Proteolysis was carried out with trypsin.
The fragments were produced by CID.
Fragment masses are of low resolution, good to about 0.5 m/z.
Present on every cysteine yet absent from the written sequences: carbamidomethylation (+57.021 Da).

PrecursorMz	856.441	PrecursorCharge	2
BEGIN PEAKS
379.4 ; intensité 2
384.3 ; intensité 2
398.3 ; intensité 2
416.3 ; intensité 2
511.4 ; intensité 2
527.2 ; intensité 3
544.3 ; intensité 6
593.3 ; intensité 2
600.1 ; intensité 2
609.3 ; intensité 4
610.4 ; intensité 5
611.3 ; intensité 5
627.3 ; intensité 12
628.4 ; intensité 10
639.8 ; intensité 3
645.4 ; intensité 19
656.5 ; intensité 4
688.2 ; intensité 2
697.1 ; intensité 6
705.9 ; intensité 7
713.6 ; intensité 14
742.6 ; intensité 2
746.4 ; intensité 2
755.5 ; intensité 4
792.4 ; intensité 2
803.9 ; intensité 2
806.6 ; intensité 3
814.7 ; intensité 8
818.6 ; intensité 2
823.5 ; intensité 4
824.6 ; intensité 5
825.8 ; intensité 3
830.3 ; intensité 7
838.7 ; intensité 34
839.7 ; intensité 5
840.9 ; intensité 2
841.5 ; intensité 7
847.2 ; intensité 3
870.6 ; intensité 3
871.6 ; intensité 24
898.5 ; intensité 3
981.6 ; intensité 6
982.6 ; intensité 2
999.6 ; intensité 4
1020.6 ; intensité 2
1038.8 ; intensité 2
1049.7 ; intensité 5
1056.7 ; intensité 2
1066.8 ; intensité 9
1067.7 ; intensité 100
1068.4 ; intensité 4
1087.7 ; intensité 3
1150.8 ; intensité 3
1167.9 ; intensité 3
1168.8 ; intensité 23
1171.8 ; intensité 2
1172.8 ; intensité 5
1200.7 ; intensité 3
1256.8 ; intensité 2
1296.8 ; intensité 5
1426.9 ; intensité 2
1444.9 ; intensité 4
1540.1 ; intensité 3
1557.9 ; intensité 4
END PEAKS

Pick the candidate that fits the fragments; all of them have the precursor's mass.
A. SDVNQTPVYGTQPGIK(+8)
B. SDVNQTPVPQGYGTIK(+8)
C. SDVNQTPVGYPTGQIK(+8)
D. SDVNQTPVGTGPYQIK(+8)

The peptide is SDVNQTPVGTGPYQIK(+8) (D). Looking at matched b and y ions, we get 13 for A, 14 for B, 15 for C and 19 for D.

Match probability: 99%
Interpreted peaks: 398.3 is b4-H2O, 416.3 is b4, 527.2 is b5-NH3, 544.3 is b5, 627.3 is b6-H2O, 645.4 is b6, 656.5 is y5, 713.6 is y6, 742.6 is b7, 755.5 is y14^2, 823.5 is b8-H2O, 824.6 is b8-NH3, 841.5 is b8, 870.6 is a9, 871.6 is y8, 898.5 is b9, 981.6 is b10-H2O, 999.6 is b10, 1049.7 is y10-H2O, 1056.7 is b11, 1067.7 is y10, 1150.8 is y11-H2O, 1168.8 is y11, 1296.8 is y12, 1557.9 is b15